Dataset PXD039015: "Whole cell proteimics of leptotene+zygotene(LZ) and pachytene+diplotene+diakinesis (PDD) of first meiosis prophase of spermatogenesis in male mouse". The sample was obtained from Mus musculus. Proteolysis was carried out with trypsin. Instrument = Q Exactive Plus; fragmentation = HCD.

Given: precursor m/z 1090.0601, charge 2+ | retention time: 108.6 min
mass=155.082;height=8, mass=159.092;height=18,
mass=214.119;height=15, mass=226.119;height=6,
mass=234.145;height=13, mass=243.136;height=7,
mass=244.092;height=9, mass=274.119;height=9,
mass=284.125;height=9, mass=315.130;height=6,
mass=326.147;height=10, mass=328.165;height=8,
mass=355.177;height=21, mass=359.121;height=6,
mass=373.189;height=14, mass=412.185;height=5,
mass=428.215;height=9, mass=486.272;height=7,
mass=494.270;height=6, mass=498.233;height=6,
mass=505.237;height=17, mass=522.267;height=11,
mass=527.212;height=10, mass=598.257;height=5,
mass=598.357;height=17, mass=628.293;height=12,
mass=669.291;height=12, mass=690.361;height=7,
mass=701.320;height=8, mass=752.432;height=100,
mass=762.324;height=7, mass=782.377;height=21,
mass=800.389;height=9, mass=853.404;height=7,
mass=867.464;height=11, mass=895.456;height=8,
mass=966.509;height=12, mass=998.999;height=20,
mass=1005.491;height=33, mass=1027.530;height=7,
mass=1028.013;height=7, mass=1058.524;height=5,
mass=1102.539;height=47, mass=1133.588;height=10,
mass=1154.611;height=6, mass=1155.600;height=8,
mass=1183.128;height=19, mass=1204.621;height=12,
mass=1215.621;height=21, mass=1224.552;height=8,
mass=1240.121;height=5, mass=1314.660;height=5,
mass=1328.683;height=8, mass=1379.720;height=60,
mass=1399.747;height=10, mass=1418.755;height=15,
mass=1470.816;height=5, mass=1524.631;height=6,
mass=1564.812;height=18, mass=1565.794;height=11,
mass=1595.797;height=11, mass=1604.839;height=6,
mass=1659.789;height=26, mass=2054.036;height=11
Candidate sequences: {"VSWLEGQPQSTVDPGPPGLSK": "very strong"}
Modifications: none | Molecular formula: C97H151N25O32 | Calculated monoisotopic mass: 2178.0957 Da | Error: +4.6 ppm | Cleavages seen: 9 of 20 | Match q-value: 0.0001 | Organism: Mus musculus | Measured neutral mass: 2178.106 Da
Marked peaks:
W immonium 159.09
y2 234.15
internal-EGQ 315.13
b3-H2O 355.18
b3 373.19
internal-EGQP 412.19
internal-LEGQ 428.22
b4 486.27
y6 598.36
internal-PQSTVD 628.29
y14(2+) 690.36
y8 752.43
b7-H2O 782.38
b7 800.39
y9 867.46
y18-NH3(2+) 895.46
y12 1154.61
y14 1379.72
y16 1564.81